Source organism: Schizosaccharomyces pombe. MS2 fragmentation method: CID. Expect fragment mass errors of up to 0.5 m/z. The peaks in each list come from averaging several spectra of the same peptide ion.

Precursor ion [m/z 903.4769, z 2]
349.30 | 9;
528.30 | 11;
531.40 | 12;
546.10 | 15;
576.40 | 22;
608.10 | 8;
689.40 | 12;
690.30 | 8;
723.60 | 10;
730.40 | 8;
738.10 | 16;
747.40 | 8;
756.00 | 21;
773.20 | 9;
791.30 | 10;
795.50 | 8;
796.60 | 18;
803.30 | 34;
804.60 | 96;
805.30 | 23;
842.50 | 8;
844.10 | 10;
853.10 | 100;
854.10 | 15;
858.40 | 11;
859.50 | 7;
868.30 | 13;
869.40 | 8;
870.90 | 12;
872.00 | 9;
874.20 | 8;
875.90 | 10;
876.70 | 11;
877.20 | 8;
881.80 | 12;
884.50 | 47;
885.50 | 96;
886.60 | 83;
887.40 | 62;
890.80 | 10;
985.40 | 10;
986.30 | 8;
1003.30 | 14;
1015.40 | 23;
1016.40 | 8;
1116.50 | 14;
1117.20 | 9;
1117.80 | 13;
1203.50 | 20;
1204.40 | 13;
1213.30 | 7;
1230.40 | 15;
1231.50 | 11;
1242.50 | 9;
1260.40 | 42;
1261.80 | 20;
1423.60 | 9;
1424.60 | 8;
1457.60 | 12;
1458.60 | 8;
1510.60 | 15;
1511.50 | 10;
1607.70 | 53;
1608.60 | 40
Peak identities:
546.10  b5
756.00  y15^2
773.20  b8-18
791.30  b8
795.50  y16-18^2
803.30  y8
804.60  y16^2
853.10  y17^2
985.40  b10-18
1003.30  b10
1015.40  y10
1016.40  y10+i
1116.50  y11
1203.50  y12
1204.40  y12+i
1213.30  b12-17
1230.40  b12
1231.50  b12+i
1242.50  y13-18
1260.40  y13
1423.60  y14
1424.60  y14+i
1457.60  b15
1458.60  b15+i
1510.60  y15
1511.50  y15+i
1607.70  y16
1608.60  y16+i
Rank 1: TPPSYGSTIVNIGGIAMK
Chance of being right: 99%
Formula: C80H132N20O25S
Source protein: Ceramide-binding protein svf1 (svf1, Q09885)
Protein positions: 245-262
Taxon: Schizosaccharomyces pombe
Residues the ladder does not order: I9-V10, N11-I12, G13-I15, A16-K18